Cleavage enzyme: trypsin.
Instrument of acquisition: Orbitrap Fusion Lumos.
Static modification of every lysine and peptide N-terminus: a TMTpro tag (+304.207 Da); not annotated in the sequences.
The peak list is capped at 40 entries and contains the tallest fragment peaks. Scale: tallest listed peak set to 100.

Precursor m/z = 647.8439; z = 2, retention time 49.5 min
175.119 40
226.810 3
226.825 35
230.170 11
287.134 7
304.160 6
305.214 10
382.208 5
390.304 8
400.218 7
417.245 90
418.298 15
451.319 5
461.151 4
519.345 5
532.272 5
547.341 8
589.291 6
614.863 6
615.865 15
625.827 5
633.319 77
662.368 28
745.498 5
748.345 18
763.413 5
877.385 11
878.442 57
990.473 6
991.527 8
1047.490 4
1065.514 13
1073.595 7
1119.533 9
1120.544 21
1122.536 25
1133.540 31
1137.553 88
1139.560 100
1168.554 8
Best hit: IEDTDLER
Confidence: confident, 99%
Formula: C48[13C]7H92N12[15N]2O21
Share of listed intensity explained: 50%
Backbone bonds with an ion: 7 of 7
Annotated peaks:
mz,ion
417.245,y3+
633.319,y5+
878.442,b5+
175.119,y1+
662.368,b3+
748.345,y6+
418.298,b1+
877.385,y7+
305.214,intact tag
390.304,a1+
547.341,b2+
991.527,b6+
287.134,y2-NH3+
400.218,y3-NH3+
304.160,y2+
763.413,b4+
519.345,a2+
532.272,y4+
461.151,EDTD internal